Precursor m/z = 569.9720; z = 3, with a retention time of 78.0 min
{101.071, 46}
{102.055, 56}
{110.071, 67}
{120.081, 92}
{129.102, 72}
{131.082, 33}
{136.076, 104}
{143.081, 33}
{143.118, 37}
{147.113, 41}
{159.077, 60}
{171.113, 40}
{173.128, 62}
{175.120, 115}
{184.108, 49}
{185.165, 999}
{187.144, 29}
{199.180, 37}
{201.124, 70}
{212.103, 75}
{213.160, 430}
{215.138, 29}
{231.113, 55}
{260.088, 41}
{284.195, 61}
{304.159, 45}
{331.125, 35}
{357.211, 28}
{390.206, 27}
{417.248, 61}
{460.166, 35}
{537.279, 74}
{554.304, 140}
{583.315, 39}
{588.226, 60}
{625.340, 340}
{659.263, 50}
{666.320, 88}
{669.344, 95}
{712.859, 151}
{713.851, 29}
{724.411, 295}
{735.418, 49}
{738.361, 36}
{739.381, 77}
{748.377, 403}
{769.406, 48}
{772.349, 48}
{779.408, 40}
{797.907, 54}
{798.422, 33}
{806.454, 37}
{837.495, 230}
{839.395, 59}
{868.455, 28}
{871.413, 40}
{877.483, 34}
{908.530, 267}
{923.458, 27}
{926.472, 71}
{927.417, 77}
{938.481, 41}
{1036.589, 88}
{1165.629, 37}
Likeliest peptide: LVASGDEQALVAHLER
Certainty: 0.99
Chemical formula: C73H122N22O25; Error: -0.6 ppm; Backbone bonds with an ion: 14 of 15; Neutral mass: 1706.894 Da; Order not shown by the fragments: G5-D6
Fragment annotation: 185.17 a2, 213.16 b2, 748.38 y14++, 625.34 y5, 724.41 y6, 908.53 y8, 837.50 y7, 712.86 y13++, 554.30 y4, 175.12 y1, 669.34 y12++, 1036.59 y9, 537.28 y4-NH3, 110.07 Imm-H, 284.20 b3, 417.25 y3, 159.08 internal-AS, 102.06 Imm-E, 797.91 y15++, 101.07 Imm-Q, 304.16 y2, 260.09 internal-SGD, 871.41 b9, 171.11 internal-VA, 583.32 y10++, 1165.63 y10, 143.12 internal-VA-CO, 331.13 internal-ASGD, 131.08 internal-AS-CO

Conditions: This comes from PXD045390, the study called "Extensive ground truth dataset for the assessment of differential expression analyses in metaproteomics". Proteolysis: trypsin. MS/MS on Orbitrap Exploris 480, fragmentation by HCD.